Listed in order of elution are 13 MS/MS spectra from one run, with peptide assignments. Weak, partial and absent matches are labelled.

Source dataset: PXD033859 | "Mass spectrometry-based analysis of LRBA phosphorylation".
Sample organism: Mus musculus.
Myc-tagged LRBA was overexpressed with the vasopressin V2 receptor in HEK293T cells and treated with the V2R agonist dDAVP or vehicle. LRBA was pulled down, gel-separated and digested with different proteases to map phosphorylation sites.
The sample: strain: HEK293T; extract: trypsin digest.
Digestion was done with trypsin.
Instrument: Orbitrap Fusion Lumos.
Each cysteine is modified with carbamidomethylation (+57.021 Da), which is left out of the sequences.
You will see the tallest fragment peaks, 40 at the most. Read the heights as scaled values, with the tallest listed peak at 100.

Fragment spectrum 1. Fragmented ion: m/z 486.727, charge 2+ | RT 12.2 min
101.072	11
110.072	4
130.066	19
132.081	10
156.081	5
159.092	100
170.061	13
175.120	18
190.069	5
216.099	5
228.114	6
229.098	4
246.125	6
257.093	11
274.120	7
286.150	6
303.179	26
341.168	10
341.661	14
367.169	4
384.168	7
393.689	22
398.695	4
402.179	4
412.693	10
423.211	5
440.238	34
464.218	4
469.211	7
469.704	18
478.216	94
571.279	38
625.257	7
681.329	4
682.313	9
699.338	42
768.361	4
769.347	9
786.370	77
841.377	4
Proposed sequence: WSQMHQR [very high, 99%]
Modified residues: none
Explained intensity: 79%
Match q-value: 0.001
Fragment annotation:
175.120: y1 +R
303.179: y2 +Q
440.238: y3 +H
571.279: y4 +M
699.338: y5 +Q
786.370: y6 +S
393.689: y6²⁺
274.120: b2 +WS
402.179: b3 +Q
286.150: y2-NH3
423.211: y3-NH3
682.313: y5-NH3
341.661: y5-NH3²⁺
768.361: y6-H2O
769.347: y6-NH3
384.168: b3-H2O
246.125: a2
478.216: parent-NH3²⁺
216.099: int. SQ
101.072: imm. Q
110.072: imm. H
159.092: imm. W

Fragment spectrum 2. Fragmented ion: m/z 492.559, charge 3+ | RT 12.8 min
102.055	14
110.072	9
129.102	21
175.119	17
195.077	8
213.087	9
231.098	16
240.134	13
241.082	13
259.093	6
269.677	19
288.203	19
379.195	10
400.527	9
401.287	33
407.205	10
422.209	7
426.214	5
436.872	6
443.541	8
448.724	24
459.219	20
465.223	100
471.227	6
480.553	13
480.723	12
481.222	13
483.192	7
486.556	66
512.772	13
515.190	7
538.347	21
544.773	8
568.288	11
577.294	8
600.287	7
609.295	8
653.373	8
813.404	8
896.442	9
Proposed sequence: EEEKM(ox)CDHLIR [very high, 99%]
Modified residues: oxidation on M5
Explained intensity: 59%
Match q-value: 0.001
Fragment annotation:
175.119: y1 +R
288.203: y2 +I
401.287: y3 +L
538.347: y4 +H
269.677: y4²⁺
653.373: y5 +D
813.404: y6 +C
407.205: y6²⁺
480.723: y7²⁺ +M(ox)
544.773: y8²⁺ +K
609.295: y9²⁺ +E
259.093: b2 +EE
896.442: y7-CH4SO
448.724: y7-CH4SO²⁺
512.772: y8-CH4SO²⁺
577.294: y9-CH4SO²⁺
600.287: y9-H2O²⁺
241.082: b2-H2O
102.055: a1
231.098: a2
471.227: parent-CH4SO³⁺
486.556: parent-H2O³⁺
110.072: imm. H
481.222: y7²⁺+i

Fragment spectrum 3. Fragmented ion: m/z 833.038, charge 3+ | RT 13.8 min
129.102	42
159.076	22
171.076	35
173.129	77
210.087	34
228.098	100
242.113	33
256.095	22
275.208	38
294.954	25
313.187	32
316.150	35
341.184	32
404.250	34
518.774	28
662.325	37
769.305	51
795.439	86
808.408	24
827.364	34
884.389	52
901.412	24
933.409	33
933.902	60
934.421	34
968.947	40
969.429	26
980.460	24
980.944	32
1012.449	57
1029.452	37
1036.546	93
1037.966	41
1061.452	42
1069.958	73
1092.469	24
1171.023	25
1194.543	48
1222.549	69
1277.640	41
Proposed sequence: ASSIDSASNTELQTHDM(ox)SSDEKK [high, 90%]
Modified residues: oxidation on M17
Explained intensity: 42%
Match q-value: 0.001
Fragment annotation:
275.208: y2 +KK
404.250: y3 +E
1092.469: y9
933.409: y16²⁺
968.947: y17²⁺ +A
1012.449: y18²⁺ +S
1069.958: y19²⁺ +D
159.076: b2 +AS
934.421: b10
129.102: y1-H2O
901.412: y16-CH4SO²⁺
1037.966: y19-CH4SO²⁺
1061.452: y19-NH3²⁺
228.098: b3-H2O
341.184: b4-H2O
827.364: parent-NH3³⁺
316.150: int. SID

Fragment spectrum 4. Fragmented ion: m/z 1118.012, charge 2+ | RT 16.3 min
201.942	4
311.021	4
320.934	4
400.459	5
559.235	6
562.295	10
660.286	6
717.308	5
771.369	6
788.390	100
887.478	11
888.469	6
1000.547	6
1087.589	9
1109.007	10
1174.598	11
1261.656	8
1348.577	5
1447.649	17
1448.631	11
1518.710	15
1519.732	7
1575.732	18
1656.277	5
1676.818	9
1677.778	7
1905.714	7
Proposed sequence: KGDEETGPCSSSLVPEGTGATR [high, 90%]
Modified residues: only the fixed ones
Explained intensity: 77%
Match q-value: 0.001
Fragment annotation:
562.295: y6
788.390: y8 +PE
1000.547: y10 +LV
1087.589: y11 +S
1174.598: y12 +S
1261.656: y13 +S
1518.710: y15 +PC
1575.732: y16 +G
1676.818: y17 +T
559.235: b5
660.286: b6 +T
717.308: b7 +G
1348.577: b13
1447.649: b14 +V
771.369: y8-NH3
1109.007: parent-H2O²⁺

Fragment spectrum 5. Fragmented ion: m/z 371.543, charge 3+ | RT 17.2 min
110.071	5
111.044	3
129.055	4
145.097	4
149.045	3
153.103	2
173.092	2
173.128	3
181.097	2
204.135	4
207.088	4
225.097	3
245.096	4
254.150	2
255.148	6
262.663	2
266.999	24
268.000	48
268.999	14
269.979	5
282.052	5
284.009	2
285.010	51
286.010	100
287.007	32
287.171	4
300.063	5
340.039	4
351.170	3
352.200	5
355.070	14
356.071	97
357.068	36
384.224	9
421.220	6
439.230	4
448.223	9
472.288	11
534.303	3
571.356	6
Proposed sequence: TIHSLIPM(ox)GK [high, 90%]
Modified residues: oxidation on M8
Explained intensity: 9%
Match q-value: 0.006
Fragment annotation:
204.135: y2 +GK
351.170: y3 +M(ox)
448.223: y4 +P
352.200: b3 +TIH
439.230: b4 +S
287.171: y3-CH4SO
384.224: y4-CH4SO
421.220: b4-H2O
534.303: b5-H2O
110.071: imm. H

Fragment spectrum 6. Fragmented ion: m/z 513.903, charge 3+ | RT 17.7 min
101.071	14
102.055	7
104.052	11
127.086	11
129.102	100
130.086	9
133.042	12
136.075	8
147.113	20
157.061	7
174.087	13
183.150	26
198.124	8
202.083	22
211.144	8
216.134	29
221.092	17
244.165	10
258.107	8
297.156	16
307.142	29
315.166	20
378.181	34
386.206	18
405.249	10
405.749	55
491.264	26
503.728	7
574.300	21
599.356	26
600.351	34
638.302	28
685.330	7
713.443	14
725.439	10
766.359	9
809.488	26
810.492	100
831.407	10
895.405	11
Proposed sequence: NSIAMQEQM(ox)LACK [very high, 99%]
Modified residues: oxidation on M9
Explained intensity: 51%
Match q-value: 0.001
Fragment annotation:
147.113: y1 +K
307.142: y2 +C
378.181: y3 +A
491.264: y4 +L
638.302: y5 +M(ox)
766.359: y6 +Q
895.405: y7 +E
202.083: b2 +NS
315.166: b3 +I
386.206: b4 +A
129.102: y1-H2O
130.086: y1-NH3
574.300: y5-CH4SO
831.407: y7-CH4SO
297.156: b3-H2O
174.087: a2
101.071: imm. Q
102.055: imm. E
104.052: imm. M
133.042: imm. C(cam)

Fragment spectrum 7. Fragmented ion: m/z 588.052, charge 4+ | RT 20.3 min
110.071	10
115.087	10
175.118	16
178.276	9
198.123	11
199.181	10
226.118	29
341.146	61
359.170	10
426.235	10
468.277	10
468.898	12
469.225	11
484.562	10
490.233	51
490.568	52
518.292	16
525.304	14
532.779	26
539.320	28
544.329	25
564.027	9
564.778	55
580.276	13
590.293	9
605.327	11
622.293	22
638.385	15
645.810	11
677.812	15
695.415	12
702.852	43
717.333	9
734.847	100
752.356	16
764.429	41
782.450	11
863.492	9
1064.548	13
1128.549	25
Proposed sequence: LPSVAAVGSVPQDPAAHM(ox)SITER [very high, 99%]
Modified residues: oxidation on M18
Explained intensity: 85%
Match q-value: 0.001
Fragment annotation:
175.118: y1 +R
518.292: y4 +ITE
605.327: y5 +S
752.356: y6 +M(ox)
1128.549: y10
564.778: y10²⁺
622.293: y11²⁺ +D
734.847: y13²⁺ +PQ
490.233: y13³⁺
468.277: b5
539.320: b6 +A
638.385: b7 +V
695.415: b8 +G
782.450: b9 +S
1064.548: y10-CH4SO
532.779: y10-CH4SO²⁺
590.293: y11-CH4SO²⁺
677.812: y12-NH3²⁺
702.852: y13-CH4SO²⁺
764.429: b9-H2O
863.492: b10-H2O
198.123: int. PQ-CO
226.118: int. PQ
341.146: int. PQD
426.235: int. PSVAA
525.304: int. PSVAAV
580.276: int. PQDPAA
110.071: imm. H
490.568: y13³⁺+i

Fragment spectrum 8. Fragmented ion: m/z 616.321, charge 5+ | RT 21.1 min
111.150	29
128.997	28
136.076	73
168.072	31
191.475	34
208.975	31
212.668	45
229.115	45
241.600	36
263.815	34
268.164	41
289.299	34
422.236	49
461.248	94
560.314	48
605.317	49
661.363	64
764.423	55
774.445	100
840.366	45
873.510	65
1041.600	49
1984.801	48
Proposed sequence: FPSNSPVTHVAANTQPGLAM(ox)PAVITVTANR [low, 55%] or FPSNSPVTHVAANTQP(ox)GLAMPAVITVTANR [very low, 5%]
Fragment annotation, taking the likeliest candidate:
461.248: y4
560.314: y5 +V
661.363: y6 +T
774.445: y7 +I
873.510: y8 +V
1041.600: y10 +PA
268.164: int. PGL

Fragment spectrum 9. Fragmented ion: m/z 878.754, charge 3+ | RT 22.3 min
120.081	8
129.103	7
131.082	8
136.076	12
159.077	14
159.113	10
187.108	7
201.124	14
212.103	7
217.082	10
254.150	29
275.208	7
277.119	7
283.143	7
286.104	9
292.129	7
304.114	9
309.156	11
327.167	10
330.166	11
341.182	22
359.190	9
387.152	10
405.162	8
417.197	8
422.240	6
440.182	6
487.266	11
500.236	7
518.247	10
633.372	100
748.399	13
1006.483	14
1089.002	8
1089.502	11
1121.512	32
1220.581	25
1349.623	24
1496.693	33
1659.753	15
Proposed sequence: GTLSVTSSELYFEVDEEDPNFKK [very high, 99%]
Modified residues: none
Explained intensity: 88%
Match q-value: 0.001
Fragment annotation:
275.208: y2 +KK
633.372: y5 +PNF
748.399: y6 +D
1006.483: y8 +EE
1121.512: y9 +D
1220.581: y10 +V
1349.623: y11 +E
1496.693: y12 +F
1659.753: y13 +Y
1089.002: y18²⁺
159.077: b2 +GT
359.190: b4 +LS
129.103: y1-H2O
254.150: b3-H2O
341.182: b4-H2O
131.082: a2
159.113: int. SV-CO
187.108: int. SV
201.124: int. LS
212.103: int. PN
217.082: int. SE
277.119: int. FE
286.104: int. SSE-H2O
304.114: int. SSE
330.166: int. SEL
405.162: int. TSSE
417.197: int. SSEL
440.182: int. YFE
487.266: int. PNFK
120.081: imm. F
136.076: imm. Y
1089.502: y18²⁺+i

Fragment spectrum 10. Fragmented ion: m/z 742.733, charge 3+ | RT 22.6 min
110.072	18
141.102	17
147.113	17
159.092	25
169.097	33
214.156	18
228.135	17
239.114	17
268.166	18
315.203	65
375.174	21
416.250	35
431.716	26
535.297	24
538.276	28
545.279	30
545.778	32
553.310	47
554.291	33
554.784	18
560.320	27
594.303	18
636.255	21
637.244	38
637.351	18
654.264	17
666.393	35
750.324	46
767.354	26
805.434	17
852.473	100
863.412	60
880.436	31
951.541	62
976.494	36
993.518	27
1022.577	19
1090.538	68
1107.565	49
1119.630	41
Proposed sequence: QLCDHILLNPAVWIHTPAK [very high, 99%]
Modified residues: only the fixed ones
Explained intensity: 96%
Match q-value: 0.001
Fragment annotation:
147.113: y1 +K
315.203: y3 +PA
416.250: y4 +T
553.310: y5 +H
666.393: y6 +I
852.473: y7 +W
951.541: y8 +V
1022.577: y9 +A
1119.630: y10 +P
560.320: y10²⁺
654.264: b5
767.354: b6 +I
880.436: b7 +L
993.518: b8 +L
1107.565: b9 +N
554.291: b9²⁺
535.297: y5-H2O
636.255: b5-H2O
637.244: b5-NH3
750.324: b6-NH3
375.174: b6-H2O²⁺
863.412: b7-NH3
431.716: b7-H2O²⁺
976.494: b8-NH3
1090.538: b9-NH3
545.279: b9-H2O²⁺
594.303: b10-NH3²⁺
214.156: a2
141.102: int. PA-CO
169.097: int. PA
228.135: int. LN
239.114: int. HT
268.166: int. PAV
538.276: int. WIHT
110.072: imm. H
159.092: imm. W
545.778: b9-H2O²⁺+i

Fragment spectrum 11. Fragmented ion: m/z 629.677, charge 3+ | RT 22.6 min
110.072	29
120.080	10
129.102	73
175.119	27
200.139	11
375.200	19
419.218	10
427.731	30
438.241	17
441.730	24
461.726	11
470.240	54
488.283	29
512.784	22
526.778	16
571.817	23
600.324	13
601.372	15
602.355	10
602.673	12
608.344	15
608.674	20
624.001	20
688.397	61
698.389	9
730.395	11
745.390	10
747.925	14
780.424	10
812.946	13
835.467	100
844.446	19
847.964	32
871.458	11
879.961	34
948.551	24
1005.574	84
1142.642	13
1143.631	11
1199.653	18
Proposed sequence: KAEVM(ox)LGHGLFSLLAER [very high, 99%]
Modified residues: oxidation on M5
Explained intensity: 77%
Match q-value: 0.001
Fragment annotation:
175.119: y1 +R
375.200: y3 +AE
488.283: y4 +L
601.372: y5 +L
688.397: y6 +S
835.467: y7 +F
948.551: y8 +L
1005.574: y9 +G
1142.642: y10 +H
571.817: y10²⁺
1199.653: y11 +G
730.395: y13²⁺ +M(ox)L
844.446: y15²⁺ +EV
879.961: y16²⁺ +A
200.139: b2 +KA
745.390: b7
441.730: b8²⁺ +H
470.240: b9²⁺ +G
526.778: b10²⁺ +L
600.324: b11²⁺ +F
698.389: y13-CH4SO²⁺
847.964: y16-CH4SO²⁺
871.458: y16-NH3²⁺
461.726: b9-NH3²⁺
608.344: parent-CH4SO³⁺
624.001: parent-NH3³⁺
110.072: imm. H
120.080: imm. F
608.674: parent-CH4SO³⁺+i

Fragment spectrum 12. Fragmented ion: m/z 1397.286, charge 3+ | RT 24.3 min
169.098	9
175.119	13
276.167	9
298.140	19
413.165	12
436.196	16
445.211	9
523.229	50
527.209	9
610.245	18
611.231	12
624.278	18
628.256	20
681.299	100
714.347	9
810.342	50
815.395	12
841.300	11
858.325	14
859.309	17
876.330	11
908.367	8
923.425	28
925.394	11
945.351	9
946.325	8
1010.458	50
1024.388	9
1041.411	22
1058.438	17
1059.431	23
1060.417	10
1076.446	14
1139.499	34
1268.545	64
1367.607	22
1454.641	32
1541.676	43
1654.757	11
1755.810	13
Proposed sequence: ETSSDNGNASLPDAENTPAEFSSLTLSSVEESLEGTSCTR [high, 90%]
Modified residues: only the fixed ones
Explained intensity: 85%
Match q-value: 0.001
Fragment annotation:
175.119: y1 +R
276.167: y2 +T
436.196: y3 +C
523.229: y4 +S
624.278: y5 +T
681.299: y6 +G
810.342: y7 +E
923.425: y8 +L
1010.458: y9 +S
1139.499: y10 +E
1268.545: y11 +E
1367.607: y12 +V
1454.641: y13 +S
1541.676: y14 +S
1654.757: y15 +L
1755.810: y16 +T
876.330: b9
1076.446: b11 +SL
858.325: b9-H2O
859.309: b9-NH3
945.351: b10-H2O
1058.438: b11-H2O
1059.431: b11-NH3
169.098: int. PA
298.140: int. PAE
413.165: int. PDAE
445.211: int. PAEF
527.209: int. PDAEN
628.256: int. PDAENT

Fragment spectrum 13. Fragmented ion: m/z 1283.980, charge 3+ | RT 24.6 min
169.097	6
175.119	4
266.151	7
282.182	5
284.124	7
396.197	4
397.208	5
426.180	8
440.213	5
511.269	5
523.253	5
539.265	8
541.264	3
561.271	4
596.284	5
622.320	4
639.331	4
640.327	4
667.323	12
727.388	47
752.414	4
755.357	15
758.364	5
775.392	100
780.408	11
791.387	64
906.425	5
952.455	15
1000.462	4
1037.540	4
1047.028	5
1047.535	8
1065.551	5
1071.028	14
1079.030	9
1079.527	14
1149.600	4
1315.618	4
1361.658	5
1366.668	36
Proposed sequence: SLVNM(ox)PADGVTVDPALLPPACLGALGDLSVDPPMQFR [low, 60%]
Fragment annotation:
175.119: y1 +R
775.392: y6
1361.658: y12
1071.028: y20²⁺
561.271: b5
1315.618: b13
758.364: y6-NH3
282.182: b3-H2O
397.208: b4-NH3
266.151: int. PPA
284.124: int. PAD
426.180: int. PPAC
440.213: int. PADGV
539.265: int. PPACL
541.264: int. PADGVT
596.284: int. PPACLG